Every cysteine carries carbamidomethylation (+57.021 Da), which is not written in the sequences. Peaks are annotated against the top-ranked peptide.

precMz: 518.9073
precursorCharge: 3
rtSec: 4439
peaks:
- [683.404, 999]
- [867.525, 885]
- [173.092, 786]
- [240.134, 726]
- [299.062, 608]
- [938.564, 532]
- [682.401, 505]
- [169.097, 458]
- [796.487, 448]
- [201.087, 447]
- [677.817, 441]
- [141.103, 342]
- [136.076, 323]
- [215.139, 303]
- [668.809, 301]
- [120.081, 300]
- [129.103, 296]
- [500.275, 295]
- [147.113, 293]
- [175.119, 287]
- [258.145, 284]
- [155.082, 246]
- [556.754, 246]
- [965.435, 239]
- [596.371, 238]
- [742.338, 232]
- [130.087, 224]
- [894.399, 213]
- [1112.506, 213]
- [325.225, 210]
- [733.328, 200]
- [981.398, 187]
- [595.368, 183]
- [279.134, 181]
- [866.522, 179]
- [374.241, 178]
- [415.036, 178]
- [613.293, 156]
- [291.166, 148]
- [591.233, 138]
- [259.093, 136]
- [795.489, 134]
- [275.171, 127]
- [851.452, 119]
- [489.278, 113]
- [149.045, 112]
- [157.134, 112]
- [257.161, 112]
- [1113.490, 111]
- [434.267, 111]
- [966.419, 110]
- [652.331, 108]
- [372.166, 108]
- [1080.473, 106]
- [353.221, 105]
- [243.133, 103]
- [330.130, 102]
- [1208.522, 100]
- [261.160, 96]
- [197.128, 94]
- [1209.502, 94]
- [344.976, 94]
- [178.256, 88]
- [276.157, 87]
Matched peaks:
a2	173.092
b2	201.087
y11^2	677.817
imm. Y	136.076
y11-H2O^2	668.809
imm. F	120.081
y1-H2O	129.103
y1	147.113
y2-NH3	258.145
y9^2	556.754
y8	965.435
y12^2	742.338
y1-NH3	130.087
y7	894.399
y9	1112.506
y12-H2O^2	733.328
y3	374.241
y10^2	613.293
y2	275.171
y2-H2O	257.161
b3	330.130
Best match: AEEIFAGYYDVQK, carrying a sodium ion in place of a proton (+21.982 Da) at an undetermined site
Conf.: very likely, 90%

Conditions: The origin of the sample is Moorella thermoacetica ATCC 39073. The sample: strain: ATCC 39073. For digestion, trypsin was used. MS2 spectra: HCD, acquired on Orbitrap Fusion Lumos.